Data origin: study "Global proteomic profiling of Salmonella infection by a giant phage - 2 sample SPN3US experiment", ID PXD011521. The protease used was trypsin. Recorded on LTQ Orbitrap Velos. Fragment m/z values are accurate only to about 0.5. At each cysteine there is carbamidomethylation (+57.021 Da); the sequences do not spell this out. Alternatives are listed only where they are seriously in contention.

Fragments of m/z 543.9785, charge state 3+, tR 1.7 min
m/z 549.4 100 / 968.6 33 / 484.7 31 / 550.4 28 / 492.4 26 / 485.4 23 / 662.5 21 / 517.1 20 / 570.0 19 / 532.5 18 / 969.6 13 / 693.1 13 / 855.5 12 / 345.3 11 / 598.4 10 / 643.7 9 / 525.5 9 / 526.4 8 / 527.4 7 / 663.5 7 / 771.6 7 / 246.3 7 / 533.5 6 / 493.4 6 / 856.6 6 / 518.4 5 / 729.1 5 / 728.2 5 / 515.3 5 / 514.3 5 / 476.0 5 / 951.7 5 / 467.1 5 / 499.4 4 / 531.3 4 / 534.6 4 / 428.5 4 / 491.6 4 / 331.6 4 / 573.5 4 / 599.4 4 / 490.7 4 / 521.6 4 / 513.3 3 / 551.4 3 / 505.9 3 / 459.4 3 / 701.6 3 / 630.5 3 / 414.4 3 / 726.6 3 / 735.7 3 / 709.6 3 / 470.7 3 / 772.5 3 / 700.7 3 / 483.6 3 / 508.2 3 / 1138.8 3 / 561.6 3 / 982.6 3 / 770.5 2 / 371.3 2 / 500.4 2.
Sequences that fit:
1) VNSLALQELLGFVAR (0.99)
Molecular formula: C74H124N20O21
Theoretical neutral mass: 1628.9250 Da
Mass error: -6.9 ppm
Intensity explained: 72%
Backbone bonds with an ion: 10 of 14
Precursor neutral mass: 1628.914 Da
Order not shown by the fragments: V1-L4, A14-R15
Matched peaks:
549.4: y5
968.6: b9
484.7: b9 2+
550.4: y5 isotope
492.4: y4
485.4: b5
662.5: y6
517.1: y9 2+
570.0: b11 2+
532.5: b10-H2O 2+
969.6: b9 isotope
693.1: b13 2+
855.5: b8
345.3: y3
598.4: b6
643.7: b12 2+
663.5: y6 isotope
246.3: y2
493.4: y4 isotope
856.6: b8 isotope
573.5: y10 2+
599.4: b6 isotope
414.4: b4
726.6: b7
1138.8: b11